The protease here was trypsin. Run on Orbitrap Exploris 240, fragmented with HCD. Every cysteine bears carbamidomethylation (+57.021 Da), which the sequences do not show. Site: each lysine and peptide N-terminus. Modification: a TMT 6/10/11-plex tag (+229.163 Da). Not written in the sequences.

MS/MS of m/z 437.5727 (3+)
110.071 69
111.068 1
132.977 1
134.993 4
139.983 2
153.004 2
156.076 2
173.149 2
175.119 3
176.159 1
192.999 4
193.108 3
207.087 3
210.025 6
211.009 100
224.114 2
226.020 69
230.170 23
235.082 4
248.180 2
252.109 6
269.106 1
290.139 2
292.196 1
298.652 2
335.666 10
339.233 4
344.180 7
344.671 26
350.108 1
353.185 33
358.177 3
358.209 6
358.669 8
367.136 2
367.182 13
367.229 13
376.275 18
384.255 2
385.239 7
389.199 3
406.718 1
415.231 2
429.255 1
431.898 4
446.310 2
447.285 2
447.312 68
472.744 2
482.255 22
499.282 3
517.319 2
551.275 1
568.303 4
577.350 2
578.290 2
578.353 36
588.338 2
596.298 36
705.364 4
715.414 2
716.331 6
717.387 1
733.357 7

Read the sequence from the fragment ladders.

The 3+ precursor ion, m/z 437.5727, has neutral mass 1309.696 Da.

y ions, from the C-terminus, starting at water plus a proton (19.018):
y1 376.275: +357.257 = K(+229.16)
y2 447.312: +71.037 = A
y3 578.353: +131.041 = M
y4 715.414: +137.061 = H
Subtracting the last y ion from MH+: 595.29 = residues left unassigned

The b-ion series, read from the N-terminus, with a start of 1.007 (one proton):
b1 367.229: +366.222 = H with the terminal +229.16
b2 482.255: +115.026 = a mass that would fit D
b3 596.298: +114.043 = N
b4 733.357: +137.059 = H
Remaining mass between the last b ion and MH+ - H2O: 559.34 = residues left unassigned

Sequence with mass gaps: H{115.026}NHMAK.

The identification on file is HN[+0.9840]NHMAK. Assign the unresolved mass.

N[+0.9840] weighs 115.027, for the gap of 115.026.
Total: 1309.697 Da calculated, 1309.696 Da from the precursor.

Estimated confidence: 99%
Annotated peaks: H immonium (110.071); int NH-CO (224.114); intact tag (230.170); int NH (252.109); int HM (269.106); b(3)-NH3 2+ (290.139); b(3) 2+ (298.652); a(1) (339.233); b(4)-H2O 2+ (358.177); y(4) 2+ (358.209); b(4)-NH3 2+ (358.669); int N[+0.9840]NH (367.136); b(4) 2+ (367.182); b(1) (367.229); y(1) (376.275); y(5)-NH3 2+ (406.718); y(5) 2+ (415.231); prec-NH3 3+ (431.898); y(2) (447.312); y(6) 2+ (472.744); b(2) (482.255); a(3) (568.303); b(3)-H2O (578.290); y(3) (578.353); b(3) (596.298); a(4) (705.364); y(4) (715.414); b(4)-NH3 (716.331); b(4) (733.357)